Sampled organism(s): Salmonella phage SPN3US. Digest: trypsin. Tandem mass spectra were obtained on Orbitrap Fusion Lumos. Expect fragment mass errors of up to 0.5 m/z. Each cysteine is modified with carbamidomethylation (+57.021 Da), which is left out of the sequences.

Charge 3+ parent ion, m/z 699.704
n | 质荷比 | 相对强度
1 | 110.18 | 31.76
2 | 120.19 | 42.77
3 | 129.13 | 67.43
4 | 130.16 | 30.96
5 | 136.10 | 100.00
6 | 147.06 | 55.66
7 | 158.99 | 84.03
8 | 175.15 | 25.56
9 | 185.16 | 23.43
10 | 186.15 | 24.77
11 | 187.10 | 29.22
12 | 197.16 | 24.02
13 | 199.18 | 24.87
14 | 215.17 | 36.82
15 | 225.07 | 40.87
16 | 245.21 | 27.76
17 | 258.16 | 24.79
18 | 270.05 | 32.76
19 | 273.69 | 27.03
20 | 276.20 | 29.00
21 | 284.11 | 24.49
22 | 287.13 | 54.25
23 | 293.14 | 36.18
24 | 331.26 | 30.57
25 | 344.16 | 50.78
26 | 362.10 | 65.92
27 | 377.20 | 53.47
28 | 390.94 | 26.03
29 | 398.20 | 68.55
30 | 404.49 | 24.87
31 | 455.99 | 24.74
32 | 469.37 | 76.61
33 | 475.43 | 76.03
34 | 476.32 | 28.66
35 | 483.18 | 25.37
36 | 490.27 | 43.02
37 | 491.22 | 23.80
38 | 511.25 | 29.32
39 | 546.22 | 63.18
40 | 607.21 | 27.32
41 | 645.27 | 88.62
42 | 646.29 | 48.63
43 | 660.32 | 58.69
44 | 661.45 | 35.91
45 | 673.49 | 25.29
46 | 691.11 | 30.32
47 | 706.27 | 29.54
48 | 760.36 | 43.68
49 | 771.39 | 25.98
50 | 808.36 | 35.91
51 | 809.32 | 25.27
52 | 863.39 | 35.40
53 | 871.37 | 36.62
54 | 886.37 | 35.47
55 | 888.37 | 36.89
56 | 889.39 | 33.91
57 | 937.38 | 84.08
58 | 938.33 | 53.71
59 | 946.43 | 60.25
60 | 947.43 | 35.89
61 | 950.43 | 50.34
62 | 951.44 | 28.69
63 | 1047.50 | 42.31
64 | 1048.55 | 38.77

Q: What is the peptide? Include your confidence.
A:
  SHHIAVYEITGTQGLLTEK | 99%

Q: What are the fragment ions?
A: y_1 147.06; y_2 276.20; y_3 377.20; y_4 490.27; y_6 660.32; y_9 946.43; y_10 1047.50; b_2 225.07; b_3 362.10; b_5 546.22; b_5^2+ 273.69; b_7 808.36; b_8 937.38; b_8^2+ 469.37; y_2-H2O 258.16; y_7-NH3 771.39; b_6 or y_12^2+ 645.27; imm(H) 110.18; imm(Y) 136.10; b_8 iso1 938.33; y_9 iso1 947.43

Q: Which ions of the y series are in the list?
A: y1, y2, y3, y4, y6, y9 and y10.